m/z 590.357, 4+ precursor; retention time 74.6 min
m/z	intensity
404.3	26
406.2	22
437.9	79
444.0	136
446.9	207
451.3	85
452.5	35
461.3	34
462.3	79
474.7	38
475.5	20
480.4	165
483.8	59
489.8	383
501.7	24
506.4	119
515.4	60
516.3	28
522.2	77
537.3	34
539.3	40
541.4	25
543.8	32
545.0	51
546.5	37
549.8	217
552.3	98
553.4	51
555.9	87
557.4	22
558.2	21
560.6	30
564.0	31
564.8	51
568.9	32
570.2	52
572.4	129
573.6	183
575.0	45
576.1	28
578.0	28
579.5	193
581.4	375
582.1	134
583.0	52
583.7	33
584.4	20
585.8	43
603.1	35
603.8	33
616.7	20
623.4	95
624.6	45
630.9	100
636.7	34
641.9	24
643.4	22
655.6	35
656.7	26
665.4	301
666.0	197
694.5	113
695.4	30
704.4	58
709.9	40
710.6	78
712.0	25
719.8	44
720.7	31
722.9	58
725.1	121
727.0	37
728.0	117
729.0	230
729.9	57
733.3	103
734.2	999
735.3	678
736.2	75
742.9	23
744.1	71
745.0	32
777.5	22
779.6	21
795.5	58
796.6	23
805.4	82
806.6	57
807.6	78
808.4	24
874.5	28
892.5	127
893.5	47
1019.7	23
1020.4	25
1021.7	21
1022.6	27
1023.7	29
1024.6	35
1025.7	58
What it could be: {"(tmtpro)-VIAHGK(tmtpro)DHPTAATK(tmtpro)": "99%"}
Modifications: a TMTpro tag on the N-terminus, a TMTpro tag on K6 and a TMTpro tag on K14
Intensity explained: 38%
Bonds covered: 8 of 13
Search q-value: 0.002
Annotation:
- 404.3: b_1
- 444.0: b_7³⁺
- 446.9: y_6²⁺
- 451.3: y_1
- 452.5: y_1+i
- 489.8: b_8³⁺
- 506.4: y_7-H2O²⁺
- 552.3: y_2
- 555.9: b_10³⁺
- 579.5: b_11³⁺
- 623.4: y_3
- 665.4: b_7²⁺
- 694.5: y_4
- 695.4: y_4+i
- 725.1: b_8-H2O²⁺
- 734.2: b_8²⁺
- 795.5: y_5
- 796.6: y_5+i
- 892.5: y_6
- 893.5: y_6+i

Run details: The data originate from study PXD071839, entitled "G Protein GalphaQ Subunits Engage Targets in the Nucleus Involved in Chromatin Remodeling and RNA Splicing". The sample originates from Homo sapiens. The sample: strain: HEK293A; material: cells; extract: streptavidin pulldown of biotinylated proteins; multiplexed conditions: Galphaq(Q209L)-TurboID, Galphaq(wild type)-TurboID, TurboID-CaaX control. The digest was prepared with trypsin. Acquisition details: instrument Orbitrap Fusion, fragmentation CID. The fragment scans are low resolution (about ±0.5 m/z).